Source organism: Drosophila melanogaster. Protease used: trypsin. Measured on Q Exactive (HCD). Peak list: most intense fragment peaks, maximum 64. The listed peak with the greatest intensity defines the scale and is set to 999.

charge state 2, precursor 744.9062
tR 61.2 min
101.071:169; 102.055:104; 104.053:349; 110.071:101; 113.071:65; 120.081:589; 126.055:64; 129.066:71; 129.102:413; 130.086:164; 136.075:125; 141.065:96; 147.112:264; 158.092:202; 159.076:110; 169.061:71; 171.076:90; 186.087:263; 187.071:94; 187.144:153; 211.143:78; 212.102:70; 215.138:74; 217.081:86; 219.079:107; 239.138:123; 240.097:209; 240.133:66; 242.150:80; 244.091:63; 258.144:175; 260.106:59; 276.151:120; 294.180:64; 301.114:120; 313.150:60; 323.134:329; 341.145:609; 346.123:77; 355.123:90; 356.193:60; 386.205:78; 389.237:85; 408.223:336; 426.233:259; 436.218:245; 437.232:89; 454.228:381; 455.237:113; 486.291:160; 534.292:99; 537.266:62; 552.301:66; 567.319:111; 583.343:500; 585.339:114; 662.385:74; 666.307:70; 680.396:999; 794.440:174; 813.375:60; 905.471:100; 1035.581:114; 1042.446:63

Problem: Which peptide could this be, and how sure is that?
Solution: (pyro)-QQTILQNPPPLEK [high, 99%]

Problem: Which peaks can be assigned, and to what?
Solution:
Imm-Q: 101.071
Imm-E: 102.055
y1-H2O: 129.102
y1-NH3: 130.086
y1: 147.112
int(TI-CO): 187.144
int(PL): 211.143
a2: 212.102
int(TI): 215.138
b2: 240.097
int(LQ): 242.150
y2-H2O: 258.144
y2: 276.151
a3: 313.150
b3-H2O: 323.134
b3: 341.145
int(LQN): 356.193
y3: 389.237
a4: 426.233
b4-H2O: 436.218
b4: 454.228
y4: 486.291
int(PPPLE): 534.292
y5: 583.343
y6-H2O: 662.385
y6: 680.396
y7: 794.440
y8-NH3: 905.471
y9: 1035.581

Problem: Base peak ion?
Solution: m/z 680.396 corresponds to y6, i.e. the last 6 residues (PPPLEK), charge 1+.

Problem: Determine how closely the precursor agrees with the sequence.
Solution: Theoretical m/z 744.9065; mass error -0.4 ppm.

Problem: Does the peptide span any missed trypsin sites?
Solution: There are none.

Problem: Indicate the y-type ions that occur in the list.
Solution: y1, y2, y3, y4, y5, y6, y7 and y9.